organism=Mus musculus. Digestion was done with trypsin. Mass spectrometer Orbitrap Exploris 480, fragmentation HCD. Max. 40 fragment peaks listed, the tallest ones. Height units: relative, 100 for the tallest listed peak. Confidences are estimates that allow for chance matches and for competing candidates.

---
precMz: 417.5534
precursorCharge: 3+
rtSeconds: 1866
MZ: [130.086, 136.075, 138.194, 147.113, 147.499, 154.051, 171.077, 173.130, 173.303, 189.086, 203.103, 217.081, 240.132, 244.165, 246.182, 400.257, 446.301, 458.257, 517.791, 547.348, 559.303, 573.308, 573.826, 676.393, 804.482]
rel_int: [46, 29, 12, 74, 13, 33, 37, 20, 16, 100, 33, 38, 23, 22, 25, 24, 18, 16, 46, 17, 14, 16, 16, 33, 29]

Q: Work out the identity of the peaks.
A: {"y1": 147.113, "y2": 246.182, "y4": 446.301, "y5": 547.348, "y6": 676.393, "y7": 804.482, "y9^2+": 517.791, "b2": 217.081, "y1-NH3": 130.086, "y8-H2O^2+": 458.257, "y10-H2O^2+": 573.308, "a2": 189.086}

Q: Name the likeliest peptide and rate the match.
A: {"SETEKETSLVK": "99%"}

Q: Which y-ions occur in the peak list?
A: y1, y2, y4, y5, y6, y7 and y9.

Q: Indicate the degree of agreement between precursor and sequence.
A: Theoretical m/z = 417.5540, thus error = -1.4 ppm.

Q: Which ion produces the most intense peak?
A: The ion a2 accounts for m/z 189.086: the first 2 residues (SE), charge 1+, minus CO.